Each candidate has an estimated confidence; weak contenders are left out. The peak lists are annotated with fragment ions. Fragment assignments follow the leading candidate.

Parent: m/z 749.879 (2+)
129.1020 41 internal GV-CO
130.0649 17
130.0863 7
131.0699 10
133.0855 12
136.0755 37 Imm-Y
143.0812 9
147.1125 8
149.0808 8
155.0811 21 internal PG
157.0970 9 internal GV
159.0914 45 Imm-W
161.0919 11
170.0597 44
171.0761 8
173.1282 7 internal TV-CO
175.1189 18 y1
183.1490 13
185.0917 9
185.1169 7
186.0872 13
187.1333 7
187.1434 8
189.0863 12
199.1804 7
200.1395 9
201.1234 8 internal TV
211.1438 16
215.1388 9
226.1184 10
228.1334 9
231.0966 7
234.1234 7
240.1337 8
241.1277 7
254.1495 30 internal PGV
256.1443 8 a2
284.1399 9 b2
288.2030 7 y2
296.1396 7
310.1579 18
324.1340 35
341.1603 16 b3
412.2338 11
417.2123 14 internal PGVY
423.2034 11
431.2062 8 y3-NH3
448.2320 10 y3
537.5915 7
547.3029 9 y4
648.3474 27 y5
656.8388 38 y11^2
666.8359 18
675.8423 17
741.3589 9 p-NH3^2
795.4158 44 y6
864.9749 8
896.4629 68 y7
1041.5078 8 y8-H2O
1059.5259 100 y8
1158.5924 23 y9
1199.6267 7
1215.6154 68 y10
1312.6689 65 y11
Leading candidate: WPGVYTFTVC[Carbamidomethyl]LR
How sure: 0.99
Modifications: carbamidomethylation on C10
Elemental formula: C71H103N17O17S
Calculated mass: 1497.7439 Da
Matched intensity: 63%
Organism: Drosophila melanogaster
Stretches of unproven order: none

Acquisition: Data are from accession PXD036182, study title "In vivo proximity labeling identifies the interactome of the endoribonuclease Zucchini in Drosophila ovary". The specimen is from Drosophila melanogaster. Peptides were produced with trypsin as the protease. MS2 spectra: HCD, acquired on Orbitrap Eclipse.